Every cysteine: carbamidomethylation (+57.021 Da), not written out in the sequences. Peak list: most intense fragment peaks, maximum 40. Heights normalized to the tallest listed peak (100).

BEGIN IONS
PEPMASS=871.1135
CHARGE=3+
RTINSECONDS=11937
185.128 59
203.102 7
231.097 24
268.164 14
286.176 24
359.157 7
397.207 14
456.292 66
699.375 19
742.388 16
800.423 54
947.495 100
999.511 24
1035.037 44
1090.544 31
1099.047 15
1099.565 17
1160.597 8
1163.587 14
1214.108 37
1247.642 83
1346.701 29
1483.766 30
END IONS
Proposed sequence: ALTEQANTLWHVSNVFTNEPALR, probability 0.99
Molecular formula: C116H179N33O36; Theoretical neutral mass: 2610.3190 Da; Bonds covered: 13 of 22; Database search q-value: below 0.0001; From protein: Acetylornithine aminotransferase (argD, P59319); Location: 66-88; Protein's organism: Pseudomonas putida; Observed mass: 2610.319 Da; Residues whose order the peaks leave open: A1-L2, N7-W10, N14-V15, N18-E19, P20-R23
Matched peaks:
b2 185.128
int(TE-CO) 203.102
int(TE) 231.097
b3-H2O 268.164
b3 286.176
int(TEQ) 359.157
b4-H2O 397.207
y4 456.292
y6 699.375
y13²⁺ 742.388
y7 800.423
y8 947.495
y17²⁺ 999.511
y18²⁺ 1035.037
y19-NH3²⁺ 1090.544
y19²⁺ 1099.047
y10 1160.597
y20²⁺ 1163.587
y21²⁺ 1214.108
y11 1247.642
y12 1346.701
y13 1483.766

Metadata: Sample from Pseudomonas putida KT2440. Recorded for this sample: strain: PaW85 (KT2440 isogenic); material: whole cells; genotype: wild type; medium: M9 glucose + casamino acids; time: mid-log phase. Proteolysis was carried out with trypsin. Recorded on LTQ Orbitrap XL.